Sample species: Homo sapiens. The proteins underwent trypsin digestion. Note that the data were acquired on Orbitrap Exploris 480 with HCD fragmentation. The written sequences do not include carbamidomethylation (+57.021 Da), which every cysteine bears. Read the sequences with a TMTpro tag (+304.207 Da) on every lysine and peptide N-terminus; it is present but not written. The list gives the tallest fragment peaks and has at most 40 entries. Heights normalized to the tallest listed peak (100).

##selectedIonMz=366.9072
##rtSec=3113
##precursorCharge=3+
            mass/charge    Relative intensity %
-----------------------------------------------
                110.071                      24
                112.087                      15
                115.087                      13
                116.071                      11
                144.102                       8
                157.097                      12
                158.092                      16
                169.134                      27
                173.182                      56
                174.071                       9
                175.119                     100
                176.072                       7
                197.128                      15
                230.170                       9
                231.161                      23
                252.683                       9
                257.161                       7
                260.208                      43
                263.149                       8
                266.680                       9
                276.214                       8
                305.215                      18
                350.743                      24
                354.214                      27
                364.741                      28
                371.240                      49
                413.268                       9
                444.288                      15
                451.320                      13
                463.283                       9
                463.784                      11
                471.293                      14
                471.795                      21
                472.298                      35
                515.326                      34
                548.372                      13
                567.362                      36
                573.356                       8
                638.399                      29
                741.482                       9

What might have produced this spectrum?
RAPVPVR
Certainty: 99%

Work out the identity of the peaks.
{"112.087": "imm(R-17)", "158.092": "y1-17", "169.134": "internal PV-28", "175.119": "y1", "197.128": "internal PV", "231.161": "b1(2+)", "257.161": "y2-17", "266.680": "b2(2+)", "305.215": "cleaved tag", "354.214": "y3-17", "364.741": "b4(2+)", "371.240": "y3", "413.268": "b5(2+)", "515.326": "b2-17", "567.362": "y5", "638.399": "y6"}

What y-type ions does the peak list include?
y1, y3, y5 and y6.